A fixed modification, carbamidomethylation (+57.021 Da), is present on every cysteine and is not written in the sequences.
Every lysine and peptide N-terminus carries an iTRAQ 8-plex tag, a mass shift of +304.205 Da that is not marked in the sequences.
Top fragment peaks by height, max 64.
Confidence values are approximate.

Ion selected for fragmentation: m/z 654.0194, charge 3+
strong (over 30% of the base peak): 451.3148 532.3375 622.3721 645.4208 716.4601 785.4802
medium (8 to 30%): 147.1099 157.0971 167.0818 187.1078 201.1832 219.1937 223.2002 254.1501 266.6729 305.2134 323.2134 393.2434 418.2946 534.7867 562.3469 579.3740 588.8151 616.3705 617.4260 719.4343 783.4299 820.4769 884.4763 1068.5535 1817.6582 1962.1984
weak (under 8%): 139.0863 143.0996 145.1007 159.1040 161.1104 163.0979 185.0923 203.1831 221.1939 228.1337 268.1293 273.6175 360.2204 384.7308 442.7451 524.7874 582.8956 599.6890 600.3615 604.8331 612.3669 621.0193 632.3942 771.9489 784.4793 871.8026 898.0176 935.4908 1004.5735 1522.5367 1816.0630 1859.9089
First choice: INIACP[Oxidation]STGM[Oxidation]QK
Certainty: 0.99
Mods: oxidation on P6 and oxidation on M10
Calculated mass: 1959.0379 Da
Precursor mass error: -0.8 ppm
Share of listed intensity explained: 38%
Cleavages seen: 8 of 11
Neutral mass: 1959.036 Da
Stretches of unproven order: C5-S7, G9-M10
Peak identities: tag ion = 305.21 | b1 = 418.29 | y5++ = 442.75 | y1 = 451.31 | b2 = 532.34 | y2-NH3 = 562.35 | y2 = 579.37 | a3 = 617.43 | b3 = 645.42 | b4 = 716.46 | y4-CH4SO = 719.43 | y4 = 783.43 | y5-CH4SO = 820.48 | y5 = 884.48

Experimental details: The sample under study is from Phaeodactylum tricornutum. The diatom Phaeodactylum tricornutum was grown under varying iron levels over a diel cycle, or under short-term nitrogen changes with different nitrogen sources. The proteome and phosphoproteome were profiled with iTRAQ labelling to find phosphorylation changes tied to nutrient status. Sample details: material: cells; fraction: fraction 2. Mass spectrometer: LTQ Orbitrap Velos.